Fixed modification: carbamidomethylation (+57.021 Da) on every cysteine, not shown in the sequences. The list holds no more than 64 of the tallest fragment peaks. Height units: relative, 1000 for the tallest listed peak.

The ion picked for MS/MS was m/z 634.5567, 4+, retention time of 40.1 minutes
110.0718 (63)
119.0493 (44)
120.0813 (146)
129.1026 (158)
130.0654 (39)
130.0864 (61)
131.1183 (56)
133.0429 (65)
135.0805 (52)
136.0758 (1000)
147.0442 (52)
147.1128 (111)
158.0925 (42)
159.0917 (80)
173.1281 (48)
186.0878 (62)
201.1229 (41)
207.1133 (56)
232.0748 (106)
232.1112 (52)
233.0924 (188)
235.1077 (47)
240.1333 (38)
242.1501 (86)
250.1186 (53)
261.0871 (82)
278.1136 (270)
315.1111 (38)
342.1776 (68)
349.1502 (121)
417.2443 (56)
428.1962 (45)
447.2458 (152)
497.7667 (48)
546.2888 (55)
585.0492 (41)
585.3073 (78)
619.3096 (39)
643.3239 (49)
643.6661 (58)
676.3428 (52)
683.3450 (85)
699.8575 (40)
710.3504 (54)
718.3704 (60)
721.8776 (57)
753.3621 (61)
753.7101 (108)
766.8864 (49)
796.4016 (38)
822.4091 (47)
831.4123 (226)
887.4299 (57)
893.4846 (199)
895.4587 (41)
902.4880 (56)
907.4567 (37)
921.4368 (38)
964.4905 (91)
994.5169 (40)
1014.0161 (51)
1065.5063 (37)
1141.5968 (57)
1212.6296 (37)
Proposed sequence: YNACVNATDKWAFTPLHEAAQK [secure, 99%]
Theoretical neutral mass: 2534.2012 Da
Share of listed intensity explained: 65%
Protein: Poly [ADP-ribose] polymerase tankyrase-2 (TNKS2, Q9H2K2)
Residues: 734-755
Organism: Homo sapiens
Neutral mass: 2534.198 Da
Order not fixed by the main ion series: Y1-N2, A7-K10, P15-L16, A19-Q21
Peak annotations: 136.0758 [imm(Y)], 278.1136 [b2], 893.4846 [y8], 129.1026 [y1-H2O], 447.2458 [y8²⁺], 120.0813 [imm(F)], 349.1502 [b3], 147.1128 [y1], 232.0748 [int(AC)], 964.4905 [y17²⁺], 683.3450 [y6], 261.0871 [b2-NH3], 159.0917 [imm(W)], 342.1776 [y6²⁺], 133.0429 [imm(C(cam))], 110.0718 [imm(H)], 186.0878 [int(NA)], 753.3621 [y20³⁺], 130.0864 [y1-NH3], 1141.5968 [y10], 417.2443 [y4], 546.2888 [y5], 250.1186 [a2], 676.3428 [y18³⁺], 1014.0161 [y18²⁺], 643.3239 [y17³⁺], 497.7667 [y9²⁺], 158.0925 [int(NA-CO)], 994.5169 [y9], 699.8575 [y12²⁺], 1212.6296 [y11], 907.4567 [y16²⁺]

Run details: The sample comes from Homo sapiens. The sample: strain: HEK293T; medium: DMEM with 10% fetal calf serum and 2 mM glutamine; method: Q Exactive, HCD, label-free. The protease here was trypsin. Fragmented by HCD.